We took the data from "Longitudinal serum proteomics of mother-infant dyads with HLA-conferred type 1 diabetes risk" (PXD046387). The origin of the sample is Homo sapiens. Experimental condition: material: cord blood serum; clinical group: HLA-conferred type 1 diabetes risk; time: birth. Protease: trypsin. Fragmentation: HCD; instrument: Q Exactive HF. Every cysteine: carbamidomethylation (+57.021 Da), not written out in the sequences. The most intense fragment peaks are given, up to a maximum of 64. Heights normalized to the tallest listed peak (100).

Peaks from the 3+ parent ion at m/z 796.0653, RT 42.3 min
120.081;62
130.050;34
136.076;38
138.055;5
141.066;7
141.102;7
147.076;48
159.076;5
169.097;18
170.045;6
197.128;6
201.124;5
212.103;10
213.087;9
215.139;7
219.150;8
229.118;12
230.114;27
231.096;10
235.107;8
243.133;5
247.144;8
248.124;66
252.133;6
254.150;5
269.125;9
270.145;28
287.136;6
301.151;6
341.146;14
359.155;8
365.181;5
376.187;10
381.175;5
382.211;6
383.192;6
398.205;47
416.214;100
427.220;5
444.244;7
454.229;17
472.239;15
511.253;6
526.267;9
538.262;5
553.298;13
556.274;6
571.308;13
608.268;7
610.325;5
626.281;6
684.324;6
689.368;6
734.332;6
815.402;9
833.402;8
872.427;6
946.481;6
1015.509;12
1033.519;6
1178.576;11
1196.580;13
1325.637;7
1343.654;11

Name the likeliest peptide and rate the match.
AGTELVN(deam)FLSYFVELGTQPATQ (confidence 95%)

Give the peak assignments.
y_1 147.076
y_2 248.124
y_4 416.214
b_3 230.114
b_4 359.155
b_5 472.239
b_6 571.308
b_8 833.402
b_9 946.481
b_10 1033.519
b_11 1196.580
b_12 1343.654
y_1-NH3 130.050
y_2-NH3 231.096
y_3-H2O 301.151
y_4-H2O 398.205
y_7-H2O 684.324
b_3-H2O 212.103
b_4-H2O 341.146
b_5-H2O 454.229
b_6-H2O 553.298
b_10-H2O 1015.509
b_11-H2O 1178.576
b_12-H2O 1325.637
a_5 444.244
internal GT-H2O 141.066
internal PA-CO 141.102
internal GT 159.076
internal PA 169.097
internal LS 201.124
internal EL-CO 215.139
internal FV-CO 219.150
internal VE 229.118
internal EL 243.133
internal FV 247.144
internal PAT-H2O 252.133
internal GTQ-H2O 269.125
internal PAT 270.145
internal GTQ 287.136
internal N(deam)FL 376.187
internal FLSY 511.253
immonium F 120.081
immonium Y 136.076